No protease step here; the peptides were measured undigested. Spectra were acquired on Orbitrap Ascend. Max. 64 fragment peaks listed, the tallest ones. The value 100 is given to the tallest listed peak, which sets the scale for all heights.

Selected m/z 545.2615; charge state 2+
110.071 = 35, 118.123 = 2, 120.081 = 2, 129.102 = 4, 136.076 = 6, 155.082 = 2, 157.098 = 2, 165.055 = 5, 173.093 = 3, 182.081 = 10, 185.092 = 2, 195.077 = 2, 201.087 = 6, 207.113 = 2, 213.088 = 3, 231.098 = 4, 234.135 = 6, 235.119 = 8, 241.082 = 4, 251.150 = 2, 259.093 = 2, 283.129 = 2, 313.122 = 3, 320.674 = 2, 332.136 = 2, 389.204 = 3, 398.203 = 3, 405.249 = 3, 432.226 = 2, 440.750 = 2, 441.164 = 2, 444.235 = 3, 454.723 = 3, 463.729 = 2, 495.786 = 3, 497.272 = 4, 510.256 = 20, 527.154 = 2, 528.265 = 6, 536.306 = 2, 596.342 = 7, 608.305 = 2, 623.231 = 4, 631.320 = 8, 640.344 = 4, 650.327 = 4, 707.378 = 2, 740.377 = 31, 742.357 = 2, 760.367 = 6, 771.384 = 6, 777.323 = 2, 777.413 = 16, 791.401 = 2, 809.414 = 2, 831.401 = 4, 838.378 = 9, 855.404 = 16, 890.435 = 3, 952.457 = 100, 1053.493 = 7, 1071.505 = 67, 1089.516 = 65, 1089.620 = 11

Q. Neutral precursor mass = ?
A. 1088.508 Da, obtained as 2 × (m/z − 1.00728).

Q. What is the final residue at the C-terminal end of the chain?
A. Tyrosine [Y].

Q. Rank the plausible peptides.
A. {"HPDSRAIMY": 0.99}

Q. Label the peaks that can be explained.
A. 952.457 [y8]; 1089.516 [parent]; 110.071 [imm H]; 740.377 [y6]; 855.404 [y7]; 182.081 [y1]; 838.378 [y7-NH3]; 235.119 [b2]; 136.076 [imm Y]; 640.344 [PDSRAI internal]; 454.723 [b8^2]; 313.122 [y2]; 213.088 [PD internal]; 890.435 [b8-H2O]; 389.204 [b7^2]; 185.092 [PD-CO internal]; 332.136 [b3-H2O]
Another precursor seems to contribute: EEAEAQHLY, 2+, precursor 545.25. Ions: 259.093 [b2]; 432.226 [y3]; 631.320 [y5]; 760.367 [y6]; 831.401 [y7]